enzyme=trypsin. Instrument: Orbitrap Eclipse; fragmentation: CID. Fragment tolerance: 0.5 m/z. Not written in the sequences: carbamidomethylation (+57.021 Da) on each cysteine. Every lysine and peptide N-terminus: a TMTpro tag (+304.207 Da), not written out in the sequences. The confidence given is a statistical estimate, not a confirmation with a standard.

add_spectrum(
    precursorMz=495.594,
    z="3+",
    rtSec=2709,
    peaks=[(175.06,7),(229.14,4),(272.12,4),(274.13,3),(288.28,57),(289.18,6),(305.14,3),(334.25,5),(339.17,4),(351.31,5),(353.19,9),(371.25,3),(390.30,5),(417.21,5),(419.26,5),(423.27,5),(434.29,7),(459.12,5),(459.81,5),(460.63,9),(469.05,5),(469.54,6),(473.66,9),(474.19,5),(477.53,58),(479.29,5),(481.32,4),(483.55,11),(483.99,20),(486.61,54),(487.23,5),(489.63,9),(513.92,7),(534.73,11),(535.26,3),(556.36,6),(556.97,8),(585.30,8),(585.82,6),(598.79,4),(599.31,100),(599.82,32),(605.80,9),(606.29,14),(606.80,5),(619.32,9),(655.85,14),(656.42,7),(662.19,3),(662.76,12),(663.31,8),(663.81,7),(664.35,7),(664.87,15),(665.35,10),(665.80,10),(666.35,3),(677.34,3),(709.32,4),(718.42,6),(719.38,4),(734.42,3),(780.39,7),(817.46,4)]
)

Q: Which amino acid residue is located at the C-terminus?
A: R (arginine).

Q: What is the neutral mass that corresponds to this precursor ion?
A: 1483.760 Da. Working: subtract the proton mass 1.00728 from the m/z, then multiply by 3.

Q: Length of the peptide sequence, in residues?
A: The peptide has 9 residues.

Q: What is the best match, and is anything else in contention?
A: RDEAYEELR
Probability: 0.99
Alternative assignments: none found

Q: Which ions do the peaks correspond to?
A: y1 +R (175.06), y2 +L (288.28), y3 +E (417.21), y5 +YE (709.32), y6 +A (780.39), b3(2+) +RDE (353.19), b6(2+) +AYE (534.73), b7(2+) +E (599.31), b8(2+) +L (655.85), precursor-H2O(3+) (489.63)

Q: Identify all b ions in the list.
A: b3, b6, b7 and b8.

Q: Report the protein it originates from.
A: Methylmalonyl-CoA mutase (KY5_0405, A0A291Q1M1), residues 475 to 483.

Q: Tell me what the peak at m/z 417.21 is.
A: The peak at m/z 417.21 is y3: the last 3 residues (ELR), charge 1+.

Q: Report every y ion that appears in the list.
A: y1, y2, y3, y5 and y6.